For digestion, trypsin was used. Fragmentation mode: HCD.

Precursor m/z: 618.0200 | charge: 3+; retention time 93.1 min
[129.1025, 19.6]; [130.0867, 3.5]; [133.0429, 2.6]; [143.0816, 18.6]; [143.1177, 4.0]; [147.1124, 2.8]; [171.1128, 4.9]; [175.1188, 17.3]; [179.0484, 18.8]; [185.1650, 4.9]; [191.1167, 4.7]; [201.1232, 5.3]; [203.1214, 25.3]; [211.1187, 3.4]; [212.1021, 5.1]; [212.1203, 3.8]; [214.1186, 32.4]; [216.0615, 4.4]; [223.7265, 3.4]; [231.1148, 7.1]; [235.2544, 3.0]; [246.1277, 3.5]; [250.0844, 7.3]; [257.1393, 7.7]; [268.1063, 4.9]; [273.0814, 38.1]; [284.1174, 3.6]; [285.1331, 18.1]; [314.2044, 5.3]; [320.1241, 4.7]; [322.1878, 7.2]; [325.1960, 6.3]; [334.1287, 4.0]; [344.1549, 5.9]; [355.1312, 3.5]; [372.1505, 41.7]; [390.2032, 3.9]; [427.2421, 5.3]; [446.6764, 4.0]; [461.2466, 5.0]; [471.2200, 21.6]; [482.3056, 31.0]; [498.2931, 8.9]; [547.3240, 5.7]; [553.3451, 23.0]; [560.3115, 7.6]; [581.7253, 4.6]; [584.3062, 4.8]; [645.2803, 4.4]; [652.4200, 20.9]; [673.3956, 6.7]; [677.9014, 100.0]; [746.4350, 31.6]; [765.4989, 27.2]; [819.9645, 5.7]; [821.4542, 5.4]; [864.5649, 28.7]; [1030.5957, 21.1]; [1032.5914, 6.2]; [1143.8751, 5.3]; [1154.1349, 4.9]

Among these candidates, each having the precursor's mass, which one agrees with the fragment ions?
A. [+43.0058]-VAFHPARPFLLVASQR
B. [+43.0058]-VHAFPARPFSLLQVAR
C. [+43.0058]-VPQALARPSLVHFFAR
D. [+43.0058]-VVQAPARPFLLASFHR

Option: A; peptide: [+43.0058]-VAFHPARPFLLVASQR.

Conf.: strong, 90%
Fragment assignments: b1 at 143.0816 | y1 at 175.1188 | b2 at 214.1186 | int PAR at 325.1960 | y4 at 461.2466 | y5 at 560.3115 | y6 at 673.3956 | y12++ at 677.9014 | y13++ at 746.4350 | y14++ at 819.9645 | y9 at 1030.5957